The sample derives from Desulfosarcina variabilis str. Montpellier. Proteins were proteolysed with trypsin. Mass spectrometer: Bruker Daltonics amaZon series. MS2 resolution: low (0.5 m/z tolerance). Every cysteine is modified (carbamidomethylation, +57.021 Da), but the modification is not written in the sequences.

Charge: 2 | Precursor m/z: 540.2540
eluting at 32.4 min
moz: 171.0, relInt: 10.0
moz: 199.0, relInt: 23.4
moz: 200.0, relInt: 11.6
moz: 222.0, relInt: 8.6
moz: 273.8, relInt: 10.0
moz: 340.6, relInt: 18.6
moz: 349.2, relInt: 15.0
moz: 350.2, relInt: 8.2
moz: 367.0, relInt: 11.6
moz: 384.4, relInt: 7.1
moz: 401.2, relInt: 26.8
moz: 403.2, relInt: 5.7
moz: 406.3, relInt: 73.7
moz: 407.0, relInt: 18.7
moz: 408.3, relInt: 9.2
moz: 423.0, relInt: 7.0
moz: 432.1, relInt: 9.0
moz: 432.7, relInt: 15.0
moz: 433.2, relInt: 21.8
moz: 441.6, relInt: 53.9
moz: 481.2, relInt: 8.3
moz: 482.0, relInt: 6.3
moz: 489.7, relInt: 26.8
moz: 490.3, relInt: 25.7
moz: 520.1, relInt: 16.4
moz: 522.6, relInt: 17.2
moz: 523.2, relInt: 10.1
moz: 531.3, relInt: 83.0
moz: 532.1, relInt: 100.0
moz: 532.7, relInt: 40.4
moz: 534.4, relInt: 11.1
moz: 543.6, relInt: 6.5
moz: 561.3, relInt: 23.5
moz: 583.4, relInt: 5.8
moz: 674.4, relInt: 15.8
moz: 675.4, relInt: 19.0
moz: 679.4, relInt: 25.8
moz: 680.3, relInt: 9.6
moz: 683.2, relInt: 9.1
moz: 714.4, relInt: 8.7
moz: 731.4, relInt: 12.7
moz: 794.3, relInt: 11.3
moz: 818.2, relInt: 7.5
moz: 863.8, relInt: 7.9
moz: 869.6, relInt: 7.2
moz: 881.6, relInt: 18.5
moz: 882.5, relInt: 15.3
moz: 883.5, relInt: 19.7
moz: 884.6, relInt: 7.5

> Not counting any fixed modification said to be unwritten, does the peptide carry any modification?
Modifications to report: none.

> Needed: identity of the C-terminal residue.
That is arginine (R).

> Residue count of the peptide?
It has 10 residues.

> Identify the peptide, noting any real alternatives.
  TPSDCIGSSR (prob. 99%)

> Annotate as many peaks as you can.
349.2	y3
401.2	b4
406.3	y4
441.6	y8^2+
489.7	y9^2+
531.3	precursor-H2O^2+
532.1	precursor-NH3^2+
561.3	b5
674.4	b6
679.4	y6
680.3	y6 isotope
731.4	b7
794.3	y7